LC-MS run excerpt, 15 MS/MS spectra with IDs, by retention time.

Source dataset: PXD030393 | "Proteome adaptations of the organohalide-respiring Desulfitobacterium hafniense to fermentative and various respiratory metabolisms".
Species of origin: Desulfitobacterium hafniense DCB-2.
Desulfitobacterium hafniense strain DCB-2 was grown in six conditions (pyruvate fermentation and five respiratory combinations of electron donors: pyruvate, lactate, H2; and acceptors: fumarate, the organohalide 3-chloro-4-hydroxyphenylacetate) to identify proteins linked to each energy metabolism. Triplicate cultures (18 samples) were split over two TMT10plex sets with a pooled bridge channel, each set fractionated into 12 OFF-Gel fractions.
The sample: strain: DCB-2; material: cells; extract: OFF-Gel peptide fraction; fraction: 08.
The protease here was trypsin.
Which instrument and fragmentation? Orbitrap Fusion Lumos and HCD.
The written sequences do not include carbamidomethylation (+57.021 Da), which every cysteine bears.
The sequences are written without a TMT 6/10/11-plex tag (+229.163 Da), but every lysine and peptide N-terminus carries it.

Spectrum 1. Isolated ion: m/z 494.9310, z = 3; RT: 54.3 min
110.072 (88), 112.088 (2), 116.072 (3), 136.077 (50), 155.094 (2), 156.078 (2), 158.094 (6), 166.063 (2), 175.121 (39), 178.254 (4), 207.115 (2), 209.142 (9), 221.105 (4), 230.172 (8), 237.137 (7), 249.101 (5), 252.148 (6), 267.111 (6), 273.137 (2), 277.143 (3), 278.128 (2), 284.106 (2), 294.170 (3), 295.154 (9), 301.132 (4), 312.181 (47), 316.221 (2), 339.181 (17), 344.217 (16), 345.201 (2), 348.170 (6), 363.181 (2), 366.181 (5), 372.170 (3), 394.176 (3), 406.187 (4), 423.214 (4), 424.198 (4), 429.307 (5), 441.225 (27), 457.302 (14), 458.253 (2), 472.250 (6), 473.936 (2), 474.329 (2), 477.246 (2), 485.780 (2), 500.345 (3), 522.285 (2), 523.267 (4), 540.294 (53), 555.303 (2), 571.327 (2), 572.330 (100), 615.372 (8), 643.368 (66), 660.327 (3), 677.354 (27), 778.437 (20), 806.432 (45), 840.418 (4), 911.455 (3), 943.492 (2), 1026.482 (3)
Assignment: NLDAYHVEHR
Reliability: very strong, 99%
Precursor mass error: +9.0 ppm
Matched intensity: 93%
Cleavages seen: 9 of 9
Observed mass: 1481.771 Da
Marked peaks: 572.330 b3+, 110.072 imm(H), 643.368 b4+, 540.294 y4+, 136.077 imm(Y), 312.181 y2+, 806.432 b5+, 175.121 y1+, 441.225 y3+, 677.354 y5+, 778.437 a5+, 339.181 y5++, 344.217 b1+, 457.302 b2+, 209.142 internal-HV-CO, 295.154 y2-NH3+, 615.372 a4+, 230.172 tag ion, 237.137 internal-HV, 158.094 y1-NH3+, 472.250 b6++, 267.111 internal-EH, 348.170 internal-HVE-H2O, 249.101 internal-EH-H2O, 366.181 internal-HVE, 429.307 a2+, 424.198 y3-NH3+, 523.267 y4-NH3+, 301.132 internal-YH, 840.418 y6+, 423.214 y3-H2O+, 294.170 y2-H2O+, 660.327 y5-NH3+, 911.455 y7+, 1026.482 y8+, 372.170 internal-AYH, 522.285 y4-H2O+, 316.221 a1+, 112.088 imm(R-NH3), 555.303 b3-NH3+, 273.137 internal-YH-CO, 943.492 b6+

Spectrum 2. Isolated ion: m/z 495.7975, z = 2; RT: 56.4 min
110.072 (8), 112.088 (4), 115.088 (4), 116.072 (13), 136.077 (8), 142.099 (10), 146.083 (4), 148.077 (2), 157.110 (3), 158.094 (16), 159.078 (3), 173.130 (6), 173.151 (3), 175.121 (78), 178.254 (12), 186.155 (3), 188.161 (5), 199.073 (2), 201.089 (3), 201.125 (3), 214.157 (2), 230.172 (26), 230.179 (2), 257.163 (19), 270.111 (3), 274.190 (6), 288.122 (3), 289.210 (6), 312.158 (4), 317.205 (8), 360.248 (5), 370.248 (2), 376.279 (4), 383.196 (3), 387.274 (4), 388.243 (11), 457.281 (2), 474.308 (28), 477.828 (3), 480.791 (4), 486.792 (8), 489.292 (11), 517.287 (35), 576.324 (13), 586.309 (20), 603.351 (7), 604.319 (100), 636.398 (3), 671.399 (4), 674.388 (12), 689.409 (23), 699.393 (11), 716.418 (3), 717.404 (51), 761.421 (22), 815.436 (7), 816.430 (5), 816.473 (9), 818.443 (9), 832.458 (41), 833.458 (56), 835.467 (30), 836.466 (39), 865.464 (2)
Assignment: SAESIVR
Reliability: very strong, 99%
Precursor mass error: +9.7 ppm
Matched intensity: 63%
Cleavages seen: 6 of 6
Observed mass: 989.580 Da
Marked peaks: 604.319 b4+, 175.121 y1+, 717.404 b5+, 517.287 b3+, 474.308 y4+, 230.172 tag ion, 689.409 a5+, 586.309 b4-H2O+, 257.163 y2-NH3+, 158.094 y1-NH3+, 576.324 a4+, 674.388 y6+, 699.393 b5-H2O+, 489.292 a3+, 388.243 b2+, 816.473 b6+, 486.792 precursor-H2O++, 317.205 b1+, 603.351 y5+, 173.130 internal-SI-CO, 274.190 y2+, 289.210 a1+, 360.248 a2+, 112.088 imm(R-NH3), 387.274 y3+, 157.110 y1-H2O+, 201.089 internal-AE, 270.111 internal-AES-H2O, 288.122 internal-AES, 201.125 internal-SI, 457.281 y4-NH3+, 370.248 y3-NH3+

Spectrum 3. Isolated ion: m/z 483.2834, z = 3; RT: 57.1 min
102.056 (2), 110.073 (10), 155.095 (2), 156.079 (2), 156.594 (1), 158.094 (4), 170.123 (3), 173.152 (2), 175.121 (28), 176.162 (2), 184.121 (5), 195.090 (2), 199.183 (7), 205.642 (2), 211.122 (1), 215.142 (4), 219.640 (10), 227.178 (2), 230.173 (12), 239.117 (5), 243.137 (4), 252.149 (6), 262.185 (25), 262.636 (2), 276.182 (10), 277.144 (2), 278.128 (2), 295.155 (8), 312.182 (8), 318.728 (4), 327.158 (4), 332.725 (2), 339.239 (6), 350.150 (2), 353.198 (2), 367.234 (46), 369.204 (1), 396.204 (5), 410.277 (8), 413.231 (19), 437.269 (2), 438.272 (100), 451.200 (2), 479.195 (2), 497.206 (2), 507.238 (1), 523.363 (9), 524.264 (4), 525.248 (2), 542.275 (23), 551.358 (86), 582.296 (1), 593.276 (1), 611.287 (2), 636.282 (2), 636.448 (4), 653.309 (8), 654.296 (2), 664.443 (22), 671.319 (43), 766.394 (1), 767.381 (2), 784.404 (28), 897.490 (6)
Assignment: HALIIEETHR
Reliability: very strong, 99%
Precursor mass error: +9.5 ppm
Matched intensity: 89%
Cleavages seen: 9 of 9
Observed mass: 1446.828 Da
Marked peaks: 438.272 b2+, 551.358 b3+, 367.234 b1+, 671.319 y5+, 784.404 y6+, 175.121 y1+, 542.275 y4+, 664.443 b4+, 413.231 y3+, 230.173 tag ion, 110.073 imm(H), 219.640 b2++, 276.182 b3++, 523.363 a3+, 295.155 y2-NH3+, 312.182 y2+, 653.309 y5-H2O+, 410.277 a2+, 199.183 internal-LI-CO, 897.490 y7+, 339.239 a1+, 184.121 b1++, 239.117 internal-TH, 396.204 y3-NH3+, 158.094 y1-NH3+, 524.264 y4-H2O+, 636.448 a4+, 215.142 internal-IE-CO, 327.158 y5-H2O++, 243.137 internal-IE, 654.296 y5-NH3+, 332.725 b4++, 767.381 y6-NH3+, 227.178 internal-LI, 497.206 internal-EETH, 262.636 y4-H2O++, 525.248 y4-NH3+, 102.056 imm(E), 211.122 internal-TH-CO, 766.394 y6-H2O+, 156.594 y2++

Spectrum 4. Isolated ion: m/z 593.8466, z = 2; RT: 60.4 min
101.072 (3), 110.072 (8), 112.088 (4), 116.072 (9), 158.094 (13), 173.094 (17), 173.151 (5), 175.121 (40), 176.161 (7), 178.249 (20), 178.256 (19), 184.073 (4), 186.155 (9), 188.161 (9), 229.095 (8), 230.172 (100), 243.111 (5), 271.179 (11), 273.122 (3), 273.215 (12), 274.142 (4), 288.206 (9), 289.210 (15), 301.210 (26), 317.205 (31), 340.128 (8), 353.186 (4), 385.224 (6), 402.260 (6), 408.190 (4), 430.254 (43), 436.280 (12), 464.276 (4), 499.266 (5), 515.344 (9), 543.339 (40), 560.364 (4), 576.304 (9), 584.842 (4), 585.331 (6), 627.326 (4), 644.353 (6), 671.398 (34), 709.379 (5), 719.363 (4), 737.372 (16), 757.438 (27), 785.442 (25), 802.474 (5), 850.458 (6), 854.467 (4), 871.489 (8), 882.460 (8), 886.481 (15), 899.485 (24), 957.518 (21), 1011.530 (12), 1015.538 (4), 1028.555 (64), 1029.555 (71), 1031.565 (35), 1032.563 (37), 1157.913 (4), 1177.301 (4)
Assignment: AEIQNNLR
Reliability: very strong, 99%
Precursor mass error: +9.9 ppm
Matched intensity: 49%
Cleavages seen: 7 of 7
Observed mass: 1185.679 Da
Marked peaks: 230.172 tag ion, 430.254 b2+, 175.121 y1+, 543.339 b3+, 671.398 b4+, 757.438 y6+, 301.210 b1+, 785.442 b5+, 899.485 b6+, 886.481 y7+, 158.094 y1-NH3+, 273.215 a1+, 271.179 y2-NH3+, 515.344 a3+, 288.206 y2+, 871.489 a6+, 882.460 b6-NH3+, 585.331 precursor-NH3++, 644.353 y5+, 402.260 a2+, 385.224 y3-NH3+, 499.266 y4-NH3+, 627.326 y5-NH3+, 584.842 precursor-H2O++, 112.088 imm(R-NH3), 101.072 imm(Q)

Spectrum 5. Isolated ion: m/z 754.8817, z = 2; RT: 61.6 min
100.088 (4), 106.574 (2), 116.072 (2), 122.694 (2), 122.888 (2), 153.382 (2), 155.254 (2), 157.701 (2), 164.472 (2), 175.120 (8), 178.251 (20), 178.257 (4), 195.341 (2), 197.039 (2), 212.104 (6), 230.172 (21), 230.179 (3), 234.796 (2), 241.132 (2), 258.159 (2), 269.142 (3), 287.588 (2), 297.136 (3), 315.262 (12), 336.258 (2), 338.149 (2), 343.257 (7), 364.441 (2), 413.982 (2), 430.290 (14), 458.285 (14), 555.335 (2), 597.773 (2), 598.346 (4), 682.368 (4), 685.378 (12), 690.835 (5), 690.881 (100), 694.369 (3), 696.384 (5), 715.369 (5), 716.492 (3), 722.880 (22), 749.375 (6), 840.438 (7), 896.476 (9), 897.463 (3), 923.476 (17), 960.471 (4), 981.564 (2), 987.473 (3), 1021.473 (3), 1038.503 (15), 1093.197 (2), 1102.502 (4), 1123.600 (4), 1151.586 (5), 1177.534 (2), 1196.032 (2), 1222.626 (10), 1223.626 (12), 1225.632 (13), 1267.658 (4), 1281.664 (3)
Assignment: IDM(ox)GSPNINM(ox)R
Reliability: strong, 90%
Precursor mass error: +10.8 ppm
Matched intensity: 35%
Cleavages seen: 5 of 10
Observed mass: 1507.749 Da
Marked peaks: 722.880 precursor-CH4SO++, 230.172 tag ion, 430.290 a2+, 458.285 b2+, 315.262 a1+, 685.378 b5-CH4SO+, 896.476 b7-CH4SO+, 175.120 y1+, 343.257 b1+, 840.438 y8-CH4SO+, 749.375 b5+, 696.384 y6-CH4SO+, 960.471 b7+, 1123.600 b9-CH4SO+, 1102.502 y10-CH4SO+, 598.346 b4-CH4SO+, 987.473 y9-CH4SO+, 258.159 y2-CH4SO+

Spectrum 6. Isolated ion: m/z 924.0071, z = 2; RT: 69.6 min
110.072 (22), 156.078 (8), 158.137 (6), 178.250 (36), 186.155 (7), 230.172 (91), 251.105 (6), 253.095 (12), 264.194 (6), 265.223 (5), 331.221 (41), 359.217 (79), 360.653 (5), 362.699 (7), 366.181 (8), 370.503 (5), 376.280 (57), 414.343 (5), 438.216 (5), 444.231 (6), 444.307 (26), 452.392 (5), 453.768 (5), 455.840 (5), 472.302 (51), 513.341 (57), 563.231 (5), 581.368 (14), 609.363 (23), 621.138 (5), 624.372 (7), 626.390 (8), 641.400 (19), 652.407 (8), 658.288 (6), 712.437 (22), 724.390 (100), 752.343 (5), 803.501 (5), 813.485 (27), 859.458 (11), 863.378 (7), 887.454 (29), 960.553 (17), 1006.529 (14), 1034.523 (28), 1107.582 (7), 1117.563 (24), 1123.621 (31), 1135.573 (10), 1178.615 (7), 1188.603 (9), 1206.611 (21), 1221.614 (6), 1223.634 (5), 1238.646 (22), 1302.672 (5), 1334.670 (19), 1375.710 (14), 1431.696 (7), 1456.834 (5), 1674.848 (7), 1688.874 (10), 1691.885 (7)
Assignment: ELHDYFTAQHK
Reliability: very strong, 99%
Precursor mass error: +11.8 ppm
Matched intensity: 83%
Cleavages seen: 10 of 10
Observed mass: 1846.000 Da
Marked peaks: 724.390 b4+, 230.172 tag ion, 359.217 b1+, 513.341 y2+, 376.280 y1+, 472.302 b2+, 331.221 a1+, 1123.621 y7+, 887.454 b5+, 1034.523 b6+, 813.485 y5+, 444.307 a2+, 1117.563 b7-H2O+, 609.363 b3+, 712.437 y4+, 1238.646 y8+, 110.072 imm(H), 1206.611 b8+, 641.400 y3+, 1334.670 b9+, 960.553 y6+, 581.368 a3+, 1375.710 y9+, 1006.529 a6+, 253.095 internal-HD, 859.458 a5+, 1135.573 b7+, 1188.603 b8-H2O+, 366.181 internal-LHD, 624.372 y3-NH3+, 1178.615 a8+, 1107.582 a7+, 444.231 b5++, 1221.614 y8-NH3+, 563.231 internal-HDYF, 438.216 internal-TAQH

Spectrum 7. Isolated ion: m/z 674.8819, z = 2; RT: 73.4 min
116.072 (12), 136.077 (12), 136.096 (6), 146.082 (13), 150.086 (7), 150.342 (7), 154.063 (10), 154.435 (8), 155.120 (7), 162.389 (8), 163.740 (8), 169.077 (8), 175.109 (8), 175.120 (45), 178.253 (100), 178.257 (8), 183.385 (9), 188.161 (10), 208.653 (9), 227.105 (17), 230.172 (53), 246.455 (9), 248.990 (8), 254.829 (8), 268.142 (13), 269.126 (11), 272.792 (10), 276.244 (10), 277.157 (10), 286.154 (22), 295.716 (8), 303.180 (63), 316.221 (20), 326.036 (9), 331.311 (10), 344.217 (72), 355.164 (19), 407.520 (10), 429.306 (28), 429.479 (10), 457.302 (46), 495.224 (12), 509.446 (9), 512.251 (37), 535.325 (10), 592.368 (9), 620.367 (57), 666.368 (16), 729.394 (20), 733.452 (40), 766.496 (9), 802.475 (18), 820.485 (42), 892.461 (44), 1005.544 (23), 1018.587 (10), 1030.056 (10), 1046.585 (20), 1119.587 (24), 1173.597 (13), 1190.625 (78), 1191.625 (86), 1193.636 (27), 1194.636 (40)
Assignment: NIYLSPEQR
Reliability: very strong, 99%
Precursor mass error: +10.6 ppm
Matched intensity: 53%
Cleavages seen: 7 of 8
Observed mass: 1347.749 Da
Marked peaks: 344.217 b1+, 303.180 y2+, 620.367 b3+, 230.172 tag ion, 457.302 b2+, 175.120 y1+, 892.461 y7+, 820.485 b5+, 733.452 b4+, 512.251 y4-NH3+, 429.306 a2+, 1005.544 y8+, 286.154 y2-NH3+, 316.221 a1+, 729.394 y6+, 1046.585 b7+, 355.164 internal-PEQ, 802.475 b5-H2O+, 227.105 internal-PE, 666.368 precursor-NH3++, 136.077 imm(Y), 1018.587 a7+, 277.157 internal-IY, 592.368 a3+

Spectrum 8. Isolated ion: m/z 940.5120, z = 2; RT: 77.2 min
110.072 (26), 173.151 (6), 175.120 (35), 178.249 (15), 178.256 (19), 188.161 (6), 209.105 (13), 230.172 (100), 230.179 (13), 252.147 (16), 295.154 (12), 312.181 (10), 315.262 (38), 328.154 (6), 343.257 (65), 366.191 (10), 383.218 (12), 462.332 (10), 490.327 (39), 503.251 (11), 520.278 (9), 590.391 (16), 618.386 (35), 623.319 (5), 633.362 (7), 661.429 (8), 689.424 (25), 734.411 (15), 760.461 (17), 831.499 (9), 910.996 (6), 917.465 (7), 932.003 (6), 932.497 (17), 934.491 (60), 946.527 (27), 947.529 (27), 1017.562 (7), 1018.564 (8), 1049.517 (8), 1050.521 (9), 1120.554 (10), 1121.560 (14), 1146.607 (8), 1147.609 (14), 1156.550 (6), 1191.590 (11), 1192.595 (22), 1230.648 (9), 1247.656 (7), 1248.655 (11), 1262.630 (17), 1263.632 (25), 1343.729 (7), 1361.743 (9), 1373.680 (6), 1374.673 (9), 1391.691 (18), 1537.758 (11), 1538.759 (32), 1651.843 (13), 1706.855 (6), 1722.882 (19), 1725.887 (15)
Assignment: LFQAAADAETLHAHR
Reliability: very strong, 99%
Precursor mass error: +10.2 ppm
Matched intensity: 72%
Cleavages seen: 14 of 14
Observed mass: 1879.009 Da
Marked peaks: 230.172 tag ion, 343.257 b1+, 934.491 y8+, 490.327 b2+, 315.262 a1+, 618.386 b3+, 175.120 y1+, 947.529 b7+ M+1, 946.527 b7+, 110.072 imm(H), 689.424 b4+, 1263.632 y12+ M+1, 1262.630 y12+, 760.461 b5+, 590.391 a3+, 734.411 y6+, 1121.560 y10+ M+1, 209.105 internal-HA, 295.154 y2-NH3+, 383.218 y3+, 1191.590 y11+, 503.251 y4-NH3+, 1537.758 y14+, 1120.554 y10+, 312.181 y2+, 366.191 y3-NH3+, 462.332 a2+, 831.499 b6+, 520.278 y4+, 1050.521 y9+ M+1, 1049.517 y9+, 1146.607 b9+, 661.429 a4+, 1018.564 b8+ M+1, 1017.562 b8+, 1247.656 b10+, 917.465 y8-NH3+, 633.362 y5+, 932.003 precursor-NH3++

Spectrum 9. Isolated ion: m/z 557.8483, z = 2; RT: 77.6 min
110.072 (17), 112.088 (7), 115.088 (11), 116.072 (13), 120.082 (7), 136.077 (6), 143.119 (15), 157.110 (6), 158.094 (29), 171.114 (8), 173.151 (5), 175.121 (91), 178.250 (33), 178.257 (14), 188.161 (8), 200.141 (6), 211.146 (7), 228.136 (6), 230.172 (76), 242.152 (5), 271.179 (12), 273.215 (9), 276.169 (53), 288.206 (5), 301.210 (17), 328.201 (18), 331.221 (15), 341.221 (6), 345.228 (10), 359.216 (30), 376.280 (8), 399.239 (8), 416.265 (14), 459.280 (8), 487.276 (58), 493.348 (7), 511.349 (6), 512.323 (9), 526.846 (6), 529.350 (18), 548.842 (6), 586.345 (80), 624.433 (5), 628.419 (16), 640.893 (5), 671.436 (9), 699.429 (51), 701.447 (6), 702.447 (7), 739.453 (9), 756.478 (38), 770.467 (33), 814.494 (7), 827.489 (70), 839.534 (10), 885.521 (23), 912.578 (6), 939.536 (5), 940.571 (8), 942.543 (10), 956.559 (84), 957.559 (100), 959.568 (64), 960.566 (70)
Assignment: EQVLAGLR
Reliability: very strong, 99%
Precursor mass error: +10.0 ppm
Matched intensity: 56%
Cleavages seen: 7 of 7
Observed mass: 1113.682 Da
Marked peaks: 175.121 y1+, 586.345 b3+, 230.172 tag ion, 827.489 b6+, 487.276 b2+, 699.429 b4+, 756.478 y7+, 770.467 b5+, 359.216 b1+, 158.094 y1-NH3+, 529.350 y5+, 328.201 y3-NH3+, 628.419 y6+, 331.221 a1+, 143.119 internal-GL-CO, 416.265 y4+, 271.179 y2-NH3+, 345.228 y3+, 671.436 a4+, 739.453 y7-NH3+, 512.323 y5-NH3+, 940.571 b7+, 171.114 internal-GL, 459.280 a2+, 399.239 y4-NH3+, 112.088 imm(R-NH3), 200.141 internal-QV-CO, 341.221 internal-QVL, 228.136 internal-QV, 912.578 a7+, 548.842 precursor-H2O++, 157.110 y1-H2O+, 242.152 internal-LAG, 288.206 y2+

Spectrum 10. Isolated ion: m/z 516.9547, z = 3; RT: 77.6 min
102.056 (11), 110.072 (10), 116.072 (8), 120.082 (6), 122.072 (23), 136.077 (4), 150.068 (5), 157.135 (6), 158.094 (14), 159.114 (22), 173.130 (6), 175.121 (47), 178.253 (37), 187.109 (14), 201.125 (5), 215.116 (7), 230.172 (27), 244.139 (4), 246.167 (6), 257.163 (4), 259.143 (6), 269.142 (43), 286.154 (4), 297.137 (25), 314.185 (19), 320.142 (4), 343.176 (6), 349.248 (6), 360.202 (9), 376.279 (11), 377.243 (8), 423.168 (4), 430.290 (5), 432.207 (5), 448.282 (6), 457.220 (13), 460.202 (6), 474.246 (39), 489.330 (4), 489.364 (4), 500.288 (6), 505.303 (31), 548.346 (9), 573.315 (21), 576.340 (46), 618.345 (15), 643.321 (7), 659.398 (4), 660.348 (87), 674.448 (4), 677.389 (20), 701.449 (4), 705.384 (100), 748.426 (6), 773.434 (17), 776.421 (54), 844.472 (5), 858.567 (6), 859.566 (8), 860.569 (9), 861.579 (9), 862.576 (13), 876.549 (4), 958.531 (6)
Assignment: FAGAEAISVNGQR
Reliability: very strong, 99%
Precursor mass error: +10.6 ppm
Matched intensity: 66%
Cleavages seen: 11 of 12
Observed mass: 1547.842 Da
Marked peaks: 705.384 b5+, 660.348 y6+, 776.421 b6+, 175.121 y1+, 576.340 b4+, 474.246 y4+, 505.303 b3+, 230.172 tag ion, 159.114 internal-SV-CO, 573.315 y5+, 677.389 a5+, 773.434 y7+, 158.094 y1-NH3+, 187.109 internal-SV, 457.220 y4-NH3+, 102.056 imm(E), 360.202 y3+, 548.346 a4+, 377.243 b1+, 643.321 y6-NH3+, 343.176 y3-NH3+, 958.531 b8-H2O+, 448.282 b2+, 349.248 a1+, 120.082 imm(F), 173.130 internal-IS-CO, 748.426 a6+, 844.472 y8+, 201.125 internal-IS, 286.154 y2-NH3+

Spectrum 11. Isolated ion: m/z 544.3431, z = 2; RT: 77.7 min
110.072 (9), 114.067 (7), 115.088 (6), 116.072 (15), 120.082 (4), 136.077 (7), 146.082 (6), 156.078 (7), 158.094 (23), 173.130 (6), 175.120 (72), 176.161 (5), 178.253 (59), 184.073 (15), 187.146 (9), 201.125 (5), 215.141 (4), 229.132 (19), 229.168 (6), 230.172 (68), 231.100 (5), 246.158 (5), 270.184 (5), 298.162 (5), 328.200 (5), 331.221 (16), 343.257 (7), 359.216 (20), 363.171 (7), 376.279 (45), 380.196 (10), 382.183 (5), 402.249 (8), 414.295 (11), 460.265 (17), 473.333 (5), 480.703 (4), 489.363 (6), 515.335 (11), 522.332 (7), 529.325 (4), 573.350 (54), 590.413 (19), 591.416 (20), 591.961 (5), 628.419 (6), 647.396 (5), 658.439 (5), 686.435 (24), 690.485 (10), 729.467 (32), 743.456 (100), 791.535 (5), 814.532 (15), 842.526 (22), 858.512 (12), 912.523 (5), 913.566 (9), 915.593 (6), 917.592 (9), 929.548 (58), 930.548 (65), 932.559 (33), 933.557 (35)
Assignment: ETLLGVAR
Reliability: very strong, 99%
Precursor mass error: +10.7 ppm
Matched intensity: 48%
Cleavages seen: 7 of 7
Observed mass: 1086.672 Da
Marked peaks: 743.456 b5+, 175.120 y1+, 230.172 tag ion, 573.350 b3+, 729.467 y7+, 686.435 b4+, 158.094 y1-NH3+, 842.526 b6+, 359.216 b1+, 229.132 y2-NH3+, 460.265 b2+, 331.221 a1+, 814.532 a6+, 515.335 y5+, 913.566 b7+, 402.249 y4+, 628.419 y6+, 270.184 internal-LGV, 658.439 a4+, 246.158 y2+, 328.200 y3-NH3+

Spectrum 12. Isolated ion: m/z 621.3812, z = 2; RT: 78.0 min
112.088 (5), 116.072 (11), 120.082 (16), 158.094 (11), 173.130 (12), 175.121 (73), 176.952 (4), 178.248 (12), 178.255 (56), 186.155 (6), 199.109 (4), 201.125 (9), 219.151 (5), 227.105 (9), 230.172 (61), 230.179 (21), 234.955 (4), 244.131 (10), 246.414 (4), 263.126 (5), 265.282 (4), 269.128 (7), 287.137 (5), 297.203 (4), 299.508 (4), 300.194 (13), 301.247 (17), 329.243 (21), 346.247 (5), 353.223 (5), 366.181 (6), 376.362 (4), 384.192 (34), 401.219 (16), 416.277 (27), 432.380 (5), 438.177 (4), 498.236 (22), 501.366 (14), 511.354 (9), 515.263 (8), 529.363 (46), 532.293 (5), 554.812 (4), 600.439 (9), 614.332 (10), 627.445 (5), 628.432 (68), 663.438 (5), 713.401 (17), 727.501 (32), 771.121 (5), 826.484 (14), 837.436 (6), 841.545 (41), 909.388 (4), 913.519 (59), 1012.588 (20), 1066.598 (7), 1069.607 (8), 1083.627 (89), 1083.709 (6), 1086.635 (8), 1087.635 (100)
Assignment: VSIVVNPER
Reliability: very strong, 99%
Precursor mass error: +11.0 ppm
Matched intensity: 58%
Cleavages seen: 7 of 8
Observed mass: 1240.748 Da
Marked peaks: 175.121 y1+, 628.432 b4+, 230.172 tag ion, 913.519 y8+, 529.363 b3+, 841.545 b6+, 384.192 y3-NH3+, 727.501 b5+, 416.277 b2+, 498.236 y4-NH3+, 329.243 b1+, 301.247 a1+, 713.401 y6+, 401.219 y3+, 501.366 a3+, 826.484 y7+, 300.194 internal-SIV, 173.130 internal-SI-CO, 158.094 y1-NH3+, 614.332 y5+, 227.105 internal-PE, 511.354 b3-H2O+, 600.439 a4+, 201.125 internal-SI, 515.263 y4+, 287.137 y2-NH3+, 112.088 imm(R-NH3), 199.109 internal-PE-CO

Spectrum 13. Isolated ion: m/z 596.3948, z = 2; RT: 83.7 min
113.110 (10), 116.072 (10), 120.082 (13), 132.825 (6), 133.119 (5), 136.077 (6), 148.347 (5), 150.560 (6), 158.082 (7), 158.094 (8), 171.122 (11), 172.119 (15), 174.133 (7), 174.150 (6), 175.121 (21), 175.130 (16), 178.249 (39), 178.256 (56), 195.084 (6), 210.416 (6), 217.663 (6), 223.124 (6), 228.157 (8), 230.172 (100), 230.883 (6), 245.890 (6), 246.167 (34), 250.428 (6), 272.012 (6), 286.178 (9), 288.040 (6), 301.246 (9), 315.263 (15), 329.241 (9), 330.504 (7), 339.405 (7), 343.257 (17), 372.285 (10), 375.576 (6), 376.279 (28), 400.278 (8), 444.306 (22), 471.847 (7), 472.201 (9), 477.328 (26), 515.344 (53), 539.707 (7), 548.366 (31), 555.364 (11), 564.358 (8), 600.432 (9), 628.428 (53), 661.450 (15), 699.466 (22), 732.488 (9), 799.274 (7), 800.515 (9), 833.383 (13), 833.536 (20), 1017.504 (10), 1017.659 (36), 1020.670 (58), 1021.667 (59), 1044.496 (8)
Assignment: VVSLSTK
Reliability: strong, 90%
Precursor mass error: +9.2 ppm
Matched intensity: 28%
Cleavages seen: 5 of 6
Observed mass: 1190.775 Da
Marked peaks: 230.172 tag ion, 628.428 b4+, 515.344 b3+, 376.279 y1+, 477.328 y2+, 301.246 a1+, 600.432 a4+, 329.241 b1+, 564.358 y3+

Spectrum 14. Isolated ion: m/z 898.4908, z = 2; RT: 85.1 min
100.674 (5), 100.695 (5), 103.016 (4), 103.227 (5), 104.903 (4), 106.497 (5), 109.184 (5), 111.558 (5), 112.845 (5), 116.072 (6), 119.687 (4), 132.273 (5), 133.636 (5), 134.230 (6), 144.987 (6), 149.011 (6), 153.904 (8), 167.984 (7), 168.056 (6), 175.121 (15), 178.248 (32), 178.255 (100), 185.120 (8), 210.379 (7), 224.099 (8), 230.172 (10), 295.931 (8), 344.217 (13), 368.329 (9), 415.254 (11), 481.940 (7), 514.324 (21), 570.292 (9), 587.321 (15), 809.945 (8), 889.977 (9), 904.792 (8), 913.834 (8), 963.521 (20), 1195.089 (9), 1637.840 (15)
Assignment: NAVQSAYFVPESVR
Reliability: strong, 90%
Precursor mass error: +11.3 ppm
Matched intensity: 27%
Cleavages seen: 6 of 13
Observed mass: 1794.967 Da
Marked peaks: 514.324 b3+, 963.521 b7+, 175.121 y1+, 587.321 y5+, 344.217 b1+, 415.254 b2+, 230.172 tag ion, 570.292 y5-NH3+, 889.977 precursor-NH3++

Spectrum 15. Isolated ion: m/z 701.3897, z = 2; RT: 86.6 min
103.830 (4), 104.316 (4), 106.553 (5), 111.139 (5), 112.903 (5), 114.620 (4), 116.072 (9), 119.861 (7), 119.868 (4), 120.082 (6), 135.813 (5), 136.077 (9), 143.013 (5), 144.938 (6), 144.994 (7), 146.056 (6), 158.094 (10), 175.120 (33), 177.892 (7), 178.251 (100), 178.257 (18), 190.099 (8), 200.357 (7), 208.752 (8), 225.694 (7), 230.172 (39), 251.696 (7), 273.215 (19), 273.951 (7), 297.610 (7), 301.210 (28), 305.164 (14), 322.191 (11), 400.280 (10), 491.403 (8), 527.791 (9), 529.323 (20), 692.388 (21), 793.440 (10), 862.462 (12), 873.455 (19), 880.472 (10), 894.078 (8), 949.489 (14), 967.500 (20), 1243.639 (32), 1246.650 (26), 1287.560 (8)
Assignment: AVEYTSSIFR
Reliability: very strong, 99%
Precursor mass error: +10.4 ppm
Matched intensity: 47%
Cleavages seen: 9 of 9
Observed mass: 1400.765 Da
Marked peaks: 230.172 tag ion, 175.120 y1+, 301.210 b1+, 692.388 b4+, 967.500 b7+, 529.323 b3+, 873.455 y7+, 273.215 a1+, 949.489 b7-H2O+, 305.164 y2-NH3+, 862.462 b6-H2O+, 322.191 y2+, 880.472 b6+, 158.094 y1-NH3+, 793.440 b5+, 400.280 b2+, 136.077 imm(Y), 120.082 imm(F)